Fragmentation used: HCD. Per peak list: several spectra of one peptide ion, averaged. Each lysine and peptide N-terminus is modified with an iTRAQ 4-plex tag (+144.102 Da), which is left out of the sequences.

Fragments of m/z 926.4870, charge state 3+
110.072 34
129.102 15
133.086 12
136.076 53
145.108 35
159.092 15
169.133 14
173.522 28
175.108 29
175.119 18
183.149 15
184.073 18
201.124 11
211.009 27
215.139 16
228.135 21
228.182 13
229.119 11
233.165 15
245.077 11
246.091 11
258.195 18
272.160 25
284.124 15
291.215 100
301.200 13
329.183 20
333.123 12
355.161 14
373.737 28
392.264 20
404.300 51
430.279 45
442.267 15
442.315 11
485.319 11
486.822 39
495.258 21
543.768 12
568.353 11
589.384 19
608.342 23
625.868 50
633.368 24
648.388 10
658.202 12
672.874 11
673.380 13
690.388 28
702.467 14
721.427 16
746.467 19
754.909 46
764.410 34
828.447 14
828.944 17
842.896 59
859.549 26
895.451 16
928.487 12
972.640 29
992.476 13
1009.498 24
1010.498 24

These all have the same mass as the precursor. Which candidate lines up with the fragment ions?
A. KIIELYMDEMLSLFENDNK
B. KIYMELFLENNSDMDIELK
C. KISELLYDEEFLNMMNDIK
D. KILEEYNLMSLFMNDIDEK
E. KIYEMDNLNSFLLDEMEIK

Best fit: C

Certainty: confident
Assigned peaks:
136.076 Y immonium
145.108 cleaved tag
201.124 internal-IS
228.135 internal-LN
229.119 internal-DI
245.077 internal-DE
246.091 internal-NM
291.215 y1
373.737 b4^2+
404.300 y2
430.279 b5^2+
486.822 b6^2+
568.353 b7^2+
625.868 b8^2+
633.368 y4
690.388 b9^2+
746.467 b4
754.909 b10^2+
764.410 y5
828.447 b11^2+
828.944 b11^2+ iso1
859.549 b5
895.451 y6
972.640 b6
992.476 y7-NH3
1009.498 y7
1010.498 y7 iso1